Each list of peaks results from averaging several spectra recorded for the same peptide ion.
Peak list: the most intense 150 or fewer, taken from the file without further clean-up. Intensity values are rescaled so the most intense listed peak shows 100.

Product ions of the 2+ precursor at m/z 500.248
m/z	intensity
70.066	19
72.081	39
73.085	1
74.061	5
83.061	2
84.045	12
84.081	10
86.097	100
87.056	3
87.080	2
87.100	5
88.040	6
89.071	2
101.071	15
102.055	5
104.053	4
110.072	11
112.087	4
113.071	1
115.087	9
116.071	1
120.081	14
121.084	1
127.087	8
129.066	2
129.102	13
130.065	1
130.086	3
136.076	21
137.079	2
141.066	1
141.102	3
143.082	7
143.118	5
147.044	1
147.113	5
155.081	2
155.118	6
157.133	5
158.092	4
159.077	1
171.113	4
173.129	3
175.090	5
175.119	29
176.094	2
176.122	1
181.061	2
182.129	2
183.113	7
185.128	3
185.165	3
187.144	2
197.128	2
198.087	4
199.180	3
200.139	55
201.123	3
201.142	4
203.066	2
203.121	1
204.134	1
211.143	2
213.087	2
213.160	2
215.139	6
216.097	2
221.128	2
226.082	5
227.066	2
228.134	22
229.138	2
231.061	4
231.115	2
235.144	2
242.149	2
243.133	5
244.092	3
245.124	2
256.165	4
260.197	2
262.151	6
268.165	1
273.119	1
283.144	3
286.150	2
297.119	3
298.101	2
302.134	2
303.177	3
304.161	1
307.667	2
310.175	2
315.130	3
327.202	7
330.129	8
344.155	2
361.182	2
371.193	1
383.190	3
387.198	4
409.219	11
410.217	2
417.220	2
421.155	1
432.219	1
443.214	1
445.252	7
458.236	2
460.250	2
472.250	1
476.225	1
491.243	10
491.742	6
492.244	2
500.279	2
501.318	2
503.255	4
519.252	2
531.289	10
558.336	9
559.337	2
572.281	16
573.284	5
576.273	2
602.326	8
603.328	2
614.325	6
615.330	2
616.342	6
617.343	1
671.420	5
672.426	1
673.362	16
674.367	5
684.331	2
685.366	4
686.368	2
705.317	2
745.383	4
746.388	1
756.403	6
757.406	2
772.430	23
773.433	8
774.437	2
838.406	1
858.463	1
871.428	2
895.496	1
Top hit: QDALYFSR
Confidence in the match: 0.99
Chemical formula: C45H66N12O14
Monoisotopic mass: 998.4821 Da
Share of listed intensity explained: 36%
Explained peaks: [(84.045, "imm(Q-NH3)"), (86.097, "imm(L/I)"), (87.100, "imm(L/I) 13C"), (88.040, "imm(D)"), (101.071, "a1+"), (112.087, "imm(R-NH3)"), (120.081, "imm(F)"), (121.084, "imm(F) 13C"), (136.076, "imm(Y)"), (137.079, "imm(Y) 13C"), (158.092, "y1-NH3+"), (175.119, "y1+"), (176.122, "y1+ 13C"), (216.097, "a2+"), (226.082, "b2-H2O+"), (227.066, "b2-NH3+"), (244.092, "b2+"), (245.124, "y2-NH3+"), (262.151, "y2+"), (297.119, "b3-H2O+"), (298.101, "b3-NH3+"), (315.130, "b3+"), (409.219, "y3+"), (410.217, "y3+ 13C"), (491.243, "p-H2O++"), (491.742, "p-H2O++ 13C"), (492.244, "p-H2O++ 13C2"), (572.281, "y4+"), (573.284, "y4+ 13C"), (685.366, "y5+"), (686.368, "y5+ 13C"), (756.403, "y6+"), (757.406, "y6+ 13C"), (871.428, "y7+")]

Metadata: Sample origin: Escherichia coli. Fragmentation by HCD.